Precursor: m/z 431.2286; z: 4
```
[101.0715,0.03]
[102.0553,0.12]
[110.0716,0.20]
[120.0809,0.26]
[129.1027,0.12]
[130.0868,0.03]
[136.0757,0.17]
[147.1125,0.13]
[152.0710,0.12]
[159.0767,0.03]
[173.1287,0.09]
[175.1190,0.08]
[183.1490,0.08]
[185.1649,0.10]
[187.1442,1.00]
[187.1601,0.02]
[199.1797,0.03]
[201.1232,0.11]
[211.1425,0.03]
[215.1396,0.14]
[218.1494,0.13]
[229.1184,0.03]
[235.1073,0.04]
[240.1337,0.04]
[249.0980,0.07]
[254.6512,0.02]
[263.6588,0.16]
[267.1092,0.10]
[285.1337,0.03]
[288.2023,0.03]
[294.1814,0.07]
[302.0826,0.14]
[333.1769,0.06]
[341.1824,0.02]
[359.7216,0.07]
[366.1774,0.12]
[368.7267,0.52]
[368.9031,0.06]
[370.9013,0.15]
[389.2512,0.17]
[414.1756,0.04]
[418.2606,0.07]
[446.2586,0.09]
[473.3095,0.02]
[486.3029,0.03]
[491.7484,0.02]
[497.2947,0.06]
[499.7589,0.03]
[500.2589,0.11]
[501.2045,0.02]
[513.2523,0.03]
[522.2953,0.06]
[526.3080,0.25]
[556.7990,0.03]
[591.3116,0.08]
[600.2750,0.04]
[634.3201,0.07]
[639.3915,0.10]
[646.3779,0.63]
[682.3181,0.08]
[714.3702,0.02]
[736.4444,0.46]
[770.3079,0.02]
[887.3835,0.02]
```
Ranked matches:
#1 VEHFSEGTVPLHTLR (99%)
PTMs: none | Monoisotopic mass: 1720.8897 Da | Bond coverage: 11 of 14 | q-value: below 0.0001 | Observed mass: 1720.885 Da
Annotated peaks: 102.0553 E immonium | 110.0716 H immonium | 120.0809 F immonium | 175.1190 y1 | 201.1232 a2 | 229.1184 b2 | 254.6512 y4-H2O^2 | 263.6588 y4^2 | 288.2023 y2 | 359.7216 y6-H2O^2 | 366.1774 b3 | 368.7267 y6^2 | 389.2512 y3 | 414.1756 internal EHF | 418.2606 y7^2 | 497.2947 y9^2 | 526.3080 y4 | 600.2750 b5 | 639.3915 y5 | 736.4444 y6 | 887.3835 b8

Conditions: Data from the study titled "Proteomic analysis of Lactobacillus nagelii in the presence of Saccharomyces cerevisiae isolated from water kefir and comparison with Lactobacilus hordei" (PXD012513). Experimental condition: organism: Liquorilactobacillus hordei; strain: TMW 1.1822; material: whole culture cells; treatment: none (single culture); time: 10 hour; medium: water kefir medium. Proteolytic enzyme: trypsin. Mass spectrometer Q Exactive HF, fragmentation HCD.